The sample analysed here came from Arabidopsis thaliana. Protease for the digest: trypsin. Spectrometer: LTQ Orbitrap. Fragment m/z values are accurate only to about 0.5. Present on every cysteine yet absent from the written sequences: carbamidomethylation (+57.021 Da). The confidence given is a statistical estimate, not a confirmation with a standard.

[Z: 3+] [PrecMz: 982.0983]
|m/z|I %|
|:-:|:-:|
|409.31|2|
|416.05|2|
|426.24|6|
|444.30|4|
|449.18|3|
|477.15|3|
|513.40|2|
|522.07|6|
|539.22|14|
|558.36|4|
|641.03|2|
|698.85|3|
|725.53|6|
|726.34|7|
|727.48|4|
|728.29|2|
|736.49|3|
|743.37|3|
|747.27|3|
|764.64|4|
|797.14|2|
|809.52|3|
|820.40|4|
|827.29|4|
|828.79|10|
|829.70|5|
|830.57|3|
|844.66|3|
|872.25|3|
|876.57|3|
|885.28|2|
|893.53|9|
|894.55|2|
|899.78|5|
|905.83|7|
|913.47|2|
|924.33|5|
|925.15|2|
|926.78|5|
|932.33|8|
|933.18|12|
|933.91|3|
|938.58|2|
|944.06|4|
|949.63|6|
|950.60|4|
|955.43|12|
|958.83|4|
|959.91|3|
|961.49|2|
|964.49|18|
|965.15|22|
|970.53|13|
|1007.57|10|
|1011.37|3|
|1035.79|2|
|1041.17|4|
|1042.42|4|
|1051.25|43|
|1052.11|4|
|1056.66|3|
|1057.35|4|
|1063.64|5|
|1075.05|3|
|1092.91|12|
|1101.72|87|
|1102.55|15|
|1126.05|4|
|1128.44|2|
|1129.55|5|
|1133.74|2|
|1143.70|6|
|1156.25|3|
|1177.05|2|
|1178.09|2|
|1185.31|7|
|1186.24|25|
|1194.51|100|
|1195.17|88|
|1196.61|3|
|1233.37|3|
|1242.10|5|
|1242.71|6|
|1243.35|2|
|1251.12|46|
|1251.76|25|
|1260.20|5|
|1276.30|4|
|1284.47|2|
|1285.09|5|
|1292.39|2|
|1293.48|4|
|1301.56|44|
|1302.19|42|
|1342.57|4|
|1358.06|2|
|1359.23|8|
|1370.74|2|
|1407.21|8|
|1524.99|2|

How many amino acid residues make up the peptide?
26 residues in total.

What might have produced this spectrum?
DNLTLWTSDLEEGGEQSKGHNQQDEN
How sure: 99%
Also possible: none in contention

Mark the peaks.
747.27 y6, 828.79 y15 2+, 893.53 y16 2+, 1007.57 y18 2+, 1051.25 y19 2+, 1101.72 y20 2+, 1194.51 y21 2+, 1251.12 y22 2+, 1301.56 y23 2+, 444.30 b4, 743.37 b6, 426.24 b4-H2O, 539.22 b5-H2O, 913.47 b8-H2O, 1092.91 y20-NH3 2+ or y20-H2O 2+

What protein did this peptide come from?
14-3-3-like protein GF14 omicron (GRF11, Q9S9Z8), residues 227 to 252; number of other genes with the same peptide: 1.

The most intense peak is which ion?
The identity of the m/z 1194.51 peak is y21 2+: the last 21 residues (WTSDLEEGGEQSKGHNQQDEN), charge 2+.

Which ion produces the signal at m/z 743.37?
The peak at m/z 743.37 belongs to b6, i.e. the first 6 residues (DNLTLW), charge 1+.